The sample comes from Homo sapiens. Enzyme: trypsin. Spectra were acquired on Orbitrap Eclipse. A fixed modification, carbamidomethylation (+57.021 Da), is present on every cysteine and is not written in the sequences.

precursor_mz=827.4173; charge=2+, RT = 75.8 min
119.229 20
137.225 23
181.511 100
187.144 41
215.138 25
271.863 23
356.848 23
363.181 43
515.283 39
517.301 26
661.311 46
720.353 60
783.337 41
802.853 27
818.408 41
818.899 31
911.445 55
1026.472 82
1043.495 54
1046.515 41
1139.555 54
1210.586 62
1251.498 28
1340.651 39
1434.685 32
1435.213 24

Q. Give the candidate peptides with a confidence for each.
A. TLTQAIDKFSADGMR - 99%

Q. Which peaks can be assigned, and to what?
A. {"1026.472": "y9", "1210.586": "y11", "720.353": "y13++", "911.445": "y8", "1139.555": "y10", "661.311": "y12-NH3++", "363.181": "y3", "818.408": "precursor-H2O++", "187.144": "a2", "783.337": "y7", "515.283": "b5", "818.899": "precursor-NH3++", "215.138": "b2"}